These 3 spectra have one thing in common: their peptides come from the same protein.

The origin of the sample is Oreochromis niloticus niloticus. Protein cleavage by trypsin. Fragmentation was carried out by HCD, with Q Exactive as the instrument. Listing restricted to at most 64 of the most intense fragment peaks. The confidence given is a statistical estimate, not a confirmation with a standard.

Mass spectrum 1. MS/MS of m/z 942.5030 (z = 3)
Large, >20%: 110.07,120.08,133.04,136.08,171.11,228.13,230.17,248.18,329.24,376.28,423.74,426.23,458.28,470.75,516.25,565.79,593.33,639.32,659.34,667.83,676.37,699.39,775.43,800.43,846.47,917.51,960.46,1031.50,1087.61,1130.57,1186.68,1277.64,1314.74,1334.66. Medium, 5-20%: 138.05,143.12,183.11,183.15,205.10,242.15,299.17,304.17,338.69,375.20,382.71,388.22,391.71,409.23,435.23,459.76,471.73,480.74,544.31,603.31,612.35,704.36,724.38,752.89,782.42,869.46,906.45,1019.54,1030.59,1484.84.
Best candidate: [TMT6plex]-VEPGSTC[Carbamidomethyl]AVFGLGAVGLAAVM[Oxidation]GC[Carbamidomethyl]K[TMT6plex] (strong)
Fragment assignments:
120.08,imm F
230.17,intact tag
1087.61,y9-CH4SO
1031.50,b8
1130.57,b9
458.28,b2
846.47,y6-CH4SO
917.51,y7-CH4SO
593.33,y3
775.43,y5-CH4SO
376.28,y1
676.37,y4-CH4SO
1314.74,y12-CH4SO
1186.68,y10-CH4SO
329.24,b1
1334.66,b11
699.39,b5
960.46,b7
133.04,imm C(cam)
800.43,b6
1277.64,b10
228.13,int. GLG
242.15,int. LGA
1030.59,y8-CH4SO
299.17,int. GLGA
304.17,int. VFG
1484.84,y14-CH4SO
375.20,int. AVFG
612.35,b4
782.42,b6-H2O

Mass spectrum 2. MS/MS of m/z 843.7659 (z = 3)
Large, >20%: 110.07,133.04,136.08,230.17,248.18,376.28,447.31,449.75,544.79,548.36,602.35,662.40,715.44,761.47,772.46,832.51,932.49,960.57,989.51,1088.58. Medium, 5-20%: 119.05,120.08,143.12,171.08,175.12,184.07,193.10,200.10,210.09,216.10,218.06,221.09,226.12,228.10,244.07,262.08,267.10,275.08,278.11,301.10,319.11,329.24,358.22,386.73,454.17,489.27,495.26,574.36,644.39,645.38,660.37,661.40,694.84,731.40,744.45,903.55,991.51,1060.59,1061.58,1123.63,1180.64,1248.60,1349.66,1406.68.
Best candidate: [TMT6plex]-VC[Carbamidomethyl]LLGC[Carbamidomethyl]GVC[Carbamidomethyl]TGYGAAVNTAK[TMT6plex] (strong)
Fragment assignments:
662.40,y4
376.28,y1
989.51,b7
230.17,intact tag
1088.58,b8
715.44,b4
136.08,imm Y
447.31,y2
761.47,y5
548.36,y3
832.51,y6
602.35,b3
960.57,y8
133.04,imm C(cam)
772.46,b5
932.49,b6
301.10,int. C[Carbamidomethyl]TG-H2O
489.27,b2
329.24,b1
645.38,y4-NH3
1060.59,a8
221.09,int. GY
319.11,int. C[Carbamidomethyl]TG
574.36,a3
1406.68,b11
644.39,y4-H2O
1248.60,b9
200.10,int. GAA
278.11,int. GYG
262.08,int. C[Carbamidomethyl]T
903.55,y7
244.07,int. C[Carbamidomethyl]T-H2O
218.06,int. GC[Carbamidomethyl]
744.45,y5-NH3
1180.64,y10
275.08,int. GC[Carbamidomethyl]G
216.10,int. NT
1123.63,y9
1349.66,b10
193.10,int. GY-CO

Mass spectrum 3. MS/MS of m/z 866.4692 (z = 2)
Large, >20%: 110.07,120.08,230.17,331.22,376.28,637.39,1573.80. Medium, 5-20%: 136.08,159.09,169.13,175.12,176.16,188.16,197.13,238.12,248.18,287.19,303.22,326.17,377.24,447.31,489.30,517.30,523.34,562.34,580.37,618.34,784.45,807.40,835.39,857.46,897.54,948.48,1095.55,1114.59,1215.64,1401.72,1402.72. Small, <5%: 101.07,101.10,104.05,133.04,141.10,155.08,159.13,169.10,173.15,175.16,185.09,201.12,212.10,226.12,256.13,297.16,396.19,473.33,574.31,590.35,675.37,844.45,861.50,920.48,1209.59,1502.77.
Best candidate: [TMT6plex]-TWTGC[Carbamidomethyl]LFGGFK[TMT6plex] (very strong)
Fragment assignments:
230.17,intact tag
376.28,y1
331.22,b1
637.39,y4
120.08,imm F
784.45,y5
303.22,a1
835.39,b5
517.30,b2
1215.64,y9
1114.59,y8
618.34,b3
580.37,y3
948.48,b6
523.34,y2
807.40,a5
159.09,imm W
489.30,a2
897.54,y6
1095.55,b7
857.46,parent-H2O++
1402.72,y10 13C
1401.72,y10
133.04,imm C(cam)
920.48,a6
675.37,b4
590.35,a3
1209.59,b9

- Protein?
  Alcohol dehydrogenase 8b (LOC100702802, A0A669DET4).

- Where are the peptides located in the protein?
  VCLLGCGVCTGYGAAVNTAK (203-222), VEPGSTCAVFGLGAVGLAAVMGCK (223-246), TWTGCLFGGFK (346-356).

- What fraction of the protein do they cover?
  covered=55; length=410 residues; coverage=13%